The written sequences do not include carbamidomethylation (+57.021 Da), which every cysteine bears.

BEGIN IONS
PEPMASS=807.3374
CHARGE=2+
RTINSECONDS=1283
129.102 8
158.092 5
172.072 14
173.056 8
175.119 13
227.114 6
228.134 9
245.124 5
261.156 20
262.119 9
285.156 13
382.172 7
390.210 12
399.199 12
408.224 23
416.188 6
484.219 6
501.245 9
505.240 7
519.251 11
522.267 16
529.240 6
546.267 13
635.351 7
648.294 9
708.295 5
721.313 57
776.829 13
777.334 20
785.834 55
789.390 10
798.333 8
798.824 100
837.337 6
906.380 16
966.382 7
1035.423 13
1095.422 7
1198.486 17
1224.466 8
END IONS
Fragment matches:
175.119  y1
390.210  y3
519.251  y4
648.294  y5
777.334  y6
906.380  y7
1035.423  y8
1198.486  y9
721.313  y11++
173.056  b1
416.188  b3
708.295  b5
837.337  b6
966.382  b7
1095.422  b8
1224.466  b9
158.092  y1-NH3
245.124  y2-NH3
501.245  y4-H2O
798.333  prec-H2O++
798.824  prec-NH3++
Likeliest peptide: [Carbamyl]-ESRYEEEEEQSR
Confidence: 0.99
PTMs: carbamylation on the N-terminus; Calculated monoisotopic mass: 1612.6601 Da; Precursor mass error: +0.1 ppm; Share of listed intensity explained: 57%; Backbone bonds with an ion: 9 of 11; Source protein: FACT complex subunit SPT16 (SUPT16H, Q9Y5B9); Position in protein: 1003-1014; Species: Homo sapiens; Neutral mass: 1612.660 Da

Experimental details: Organism: Homo sapiens. Sample details: clinical group: histologically normal; time: adult; material: CD4+ T cells; extract: basic reversed-phase peptide fractionation; method: basic reversed-phase fractionation, LTQ Orbitrap Elite; fraction: 18. The digesting enzyme was trypsin. Fragmentation: HCD.